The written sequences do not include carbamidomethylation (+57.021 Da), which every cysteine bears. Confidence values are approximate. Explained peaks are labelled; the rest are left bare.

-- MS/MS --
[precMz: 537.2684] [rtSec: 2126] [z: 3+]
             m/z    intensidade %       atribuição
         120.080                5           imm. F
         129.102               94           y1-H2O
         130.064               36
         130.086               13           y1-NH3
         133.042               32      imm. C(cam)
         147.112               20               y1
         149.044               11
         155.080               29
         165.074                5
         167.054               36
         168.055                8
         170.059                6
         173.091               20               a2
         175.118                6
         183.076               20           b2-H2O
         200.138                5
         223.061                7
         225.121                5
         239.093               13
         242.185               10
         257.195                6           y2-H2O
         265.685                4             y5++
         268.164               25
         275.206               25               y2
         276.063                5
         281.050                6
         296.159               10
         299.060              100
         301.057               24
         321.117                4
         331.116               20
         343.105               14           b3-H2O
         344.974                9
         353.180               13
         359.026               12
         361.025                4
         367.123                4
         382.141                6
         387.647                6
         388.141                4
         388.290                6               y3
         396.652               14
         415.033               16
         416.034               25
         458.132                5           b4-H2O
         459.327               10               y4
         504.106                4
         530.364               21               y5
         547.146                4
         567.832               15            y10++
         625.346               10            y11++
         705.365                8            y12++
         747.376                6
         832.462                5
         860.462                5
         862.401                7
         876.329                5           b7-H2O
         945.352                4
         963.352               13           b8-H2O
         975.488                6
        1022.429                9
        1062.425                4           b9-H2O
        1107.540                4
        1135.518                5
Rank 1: EACDFRDSVAAIKK
Chance of being right: 0.99
Formula: C68H112N20O23S
Mass error: -6.0 ppm
Intensity explained: 39%
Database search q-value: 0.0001

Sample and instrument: The sample derives from Nitrospira moscoviensis. Conditions of this sample: run type: fraction series; strain: M-1; genome: NZ_CP011801.1; material: cells; medium: NOB mineral salts medium with nitrite; setting: membrane bioreactor, steady state; extract: soluble protein fraction, high pH reversed-phase fractionated; fraction: high pH fraction 4. Proteins were proteolysed with trypsin. The mass spectrometer used for acquisition was Q Exactive.